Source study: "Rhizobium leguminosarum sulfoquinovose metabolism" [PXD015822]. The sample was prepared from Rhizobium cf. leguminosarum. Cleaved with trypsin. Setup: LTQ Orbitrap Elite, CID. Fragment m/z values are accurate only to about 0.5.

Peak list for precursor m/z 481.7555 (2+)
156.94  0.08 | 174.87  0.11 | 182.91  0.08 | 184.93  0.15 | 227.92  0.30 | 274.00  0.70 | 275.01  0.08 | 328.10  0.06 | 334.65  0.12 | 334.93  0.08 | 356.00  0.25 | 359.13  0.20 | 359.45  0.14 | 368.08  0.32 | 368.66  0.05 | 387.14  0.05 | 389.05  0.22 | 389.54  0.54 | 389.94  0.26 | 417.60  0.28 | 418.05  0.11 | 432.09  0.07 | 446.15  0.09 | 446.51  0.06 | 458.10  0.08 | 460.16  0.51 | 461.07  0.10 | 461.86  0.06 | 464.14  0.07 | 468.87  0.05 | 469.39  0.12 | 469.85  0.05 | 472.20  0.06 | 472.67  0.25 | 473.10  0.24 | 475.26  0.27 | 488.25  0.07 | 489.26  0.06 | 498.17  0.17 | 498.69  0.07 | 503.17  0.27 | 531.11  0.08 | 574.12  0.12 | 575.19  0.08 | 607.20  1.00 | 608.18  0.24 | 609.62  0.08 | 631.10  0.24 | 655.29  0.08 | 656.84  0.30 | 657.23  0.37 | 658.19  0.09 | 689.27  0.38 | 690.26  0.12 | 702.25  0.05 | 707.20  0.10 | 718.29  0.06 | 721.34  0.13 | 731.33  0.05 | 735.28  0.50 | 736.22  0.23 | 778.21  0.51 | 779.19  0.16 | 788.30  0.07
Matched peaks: y1+ (174.87), y2+ (274.00), y3+ (389.05), y4+ (460.16), y5+ (607.20), y6+ (735.28), y6++ (368.08), y7++ (417.60), y8++ (446.15), b3+ (227.92), b4+ (356.00), b5+ (503.17), b6+ (574.12), b7+ (689.27), b8+ (788.30), y1-H2O+ (156.94), y6-NH3+ (718.29), a4+ (328.10), parent-H2O++ (472.67), y4+ isotope (461.07), y5+ isotope (608.18), b7+ isotope (690.26), y6+ isotope (736.22)
Putative IDs:
1. AGVQFADVR (0.99)
PTMs: none
Molecular formula: C42H67N13O13
Calculated monoisotopic mass: 961.4981 Da
Precursor error: -1.7 ppm
Share of listed intensity explained: 52%
Backbone bonds with an ion: 8 of 8
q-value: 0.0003